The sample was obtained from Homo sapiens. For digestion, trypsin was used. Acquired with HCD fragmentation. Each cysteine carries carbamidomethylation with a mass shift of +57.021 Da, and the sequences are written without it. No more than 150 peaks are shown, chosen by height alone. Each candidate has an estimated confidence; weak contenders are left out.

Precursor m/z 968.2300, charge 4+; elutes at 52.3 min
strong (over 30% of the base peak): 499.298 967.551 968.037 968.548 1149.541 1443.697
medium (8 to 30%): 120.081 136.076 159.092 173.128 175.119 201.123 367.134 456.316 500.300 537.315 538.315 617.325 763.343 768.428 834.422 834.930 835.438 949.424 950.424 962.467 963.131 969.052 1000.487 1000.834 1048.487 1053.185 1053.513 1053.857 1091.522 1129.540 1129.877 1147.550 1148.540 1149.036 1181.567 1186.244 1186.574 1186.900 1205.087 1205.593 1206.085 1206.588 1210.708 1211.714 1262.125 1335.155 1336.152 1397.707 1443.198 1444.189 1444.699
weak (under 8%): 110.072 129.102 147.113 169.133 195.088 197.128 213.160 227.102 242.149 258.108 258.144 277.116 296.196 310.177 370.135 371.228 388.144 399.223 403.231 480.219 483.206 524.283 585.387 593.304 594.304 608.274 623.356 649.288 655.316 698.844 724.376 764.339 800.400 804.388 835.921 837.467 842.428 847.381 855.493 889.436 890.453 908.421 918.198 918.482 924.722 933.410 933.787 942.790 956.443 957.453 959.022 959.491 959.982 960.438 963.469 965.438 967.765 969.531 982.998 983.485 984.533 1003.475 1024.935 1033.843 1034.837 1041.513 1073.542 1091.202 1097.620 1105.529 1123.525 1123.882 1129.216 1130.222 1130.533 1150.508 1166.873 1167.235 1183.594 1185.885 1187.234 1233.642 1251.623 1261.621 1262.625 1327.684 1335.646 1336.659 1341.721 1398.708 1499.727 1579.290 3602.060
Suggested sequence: LSIGLDN[Deamidated]GTISEFILSEDYNKMTPVKNYQAHQSR (confidence 95%)
Mods: deamidation on N7
Precursor mass error: -0.8 ppm
Share of listed intensity explained: 38%
Cleavages seen: 18 of 33
Protein match: WD repeat and FYVE domain-containing protein 2 (WDFY2, Q96P53)
Order taken from the database: L1-S2, N7-G8, S11-E12, S16-D18, Y19-T23, P24-K26, Y28-Q29, A30-S33
Peak identities: 110.072 imm(H); 120.081 imm(F); 136.076 imm(Y); 173.128 a2; 175.119 y1; 201.123 b2; 258.144 internal SIG; 296.196 b3-H2O; 371.228 b4; 399.223 internal IGLD; 835.921 y14-NH3²⁺; 889.436 y7; 890.453 y22³⁺; 918.198 y32⁴⁺; 962.467 y24³⁺; 982.998 y16²⁺; 1003.475 y8; 1033.843 y26³⁺; 1091.202 y28³⁺; 1091.522 b29³⁺; 1129.540 y29³⁺; 1129.877 y29³⁺+i; 1147.550 b21-NH3²⁺; 1148.540 y19²⁺; 1149.036 y19²⁺+i; 1149.541 y19²⁺+2i; 1167.235 y30³⁺; 1183.594 b12-H2O; 1186.244 y31³⁺; 1186.574 y31³⁺+i; 1186.900 y31³⁺+2i; 1187.234 y31³⁺+3i; 1205.087 y20²⁺; 1205.593 y20²⁺+i; 1206.085 y20²⁺+2i; 1206.588 y20²⁺+3i; 1261.621 y21²⁺; 1262.125 y21²⁺+i; 1262.625 y21²⁺+2i; 1327.684 y11; 1335.155 y22²⁺; 1335.646 y22²⁺+i; 1336.152 y22²⁺+2i; 1336.659 y22²⁺+3i; 1443.198 y24²⁺; 1443.697 y24²⁺+i; 1444.189 y24²⁺+2i; 1444.699 y24²⁺+3i; 1499.727 y25²⁺